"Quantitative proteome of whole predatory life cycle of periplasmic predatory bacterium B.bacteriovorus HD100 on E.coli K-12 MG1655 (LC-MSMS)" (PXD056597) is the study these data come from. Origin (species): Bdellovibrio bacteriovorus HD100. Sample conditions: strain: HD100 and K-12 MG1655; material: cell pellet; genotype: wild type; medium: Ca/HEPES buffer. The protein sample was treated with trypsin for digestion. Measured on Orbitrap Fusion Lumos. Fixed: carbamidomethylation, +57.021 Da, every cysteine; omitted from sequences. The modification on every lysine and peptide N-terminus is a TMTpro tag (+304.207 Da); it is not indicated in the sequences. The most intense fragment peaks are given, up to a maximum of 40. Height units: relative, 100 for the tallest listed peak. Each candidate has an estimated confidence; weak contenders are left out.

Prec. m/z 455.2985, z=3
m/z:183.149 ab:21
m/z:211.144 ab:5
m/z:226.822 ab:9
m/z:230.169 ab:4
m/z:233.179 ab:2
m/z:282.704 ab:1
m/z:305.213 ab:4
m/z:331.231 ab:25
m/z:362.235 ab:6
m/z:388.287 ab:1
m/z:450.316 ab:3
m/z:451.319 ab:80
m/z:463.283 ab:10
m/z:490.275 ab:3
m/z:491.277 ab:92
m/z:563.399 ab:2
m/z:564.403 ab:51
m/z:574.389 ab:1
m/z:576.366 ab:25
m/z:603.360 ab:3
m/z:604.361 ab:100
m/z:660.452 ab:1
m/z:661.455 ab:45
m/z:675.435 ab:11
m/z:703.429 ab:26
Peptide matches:
1. GELVPLK - confident, 98%
Monoisotopic mass: 1362.8732 Da; Cleavages seen: 6 of 6; Protein: EF-hand domain-containing protein (Bd2723, Q6MJP7); Measured neutral mass: 1362.874 Da; Order not fixed by the main ion series: none
Identified fragments: internal PL-28 at 183.149; internal PL at 211.144; y2(2+) at 282.704; cleaved tag at 305.213; y3(2+) at 331.231; b1 at 362.235; y1 at 451.319; a2 at 463.283; b2 at 491.277; y2 at 564.403; a3 at 576.366; b3 at 604.361; y3 at 661.455; a4 at 675.435; b4 at 703.429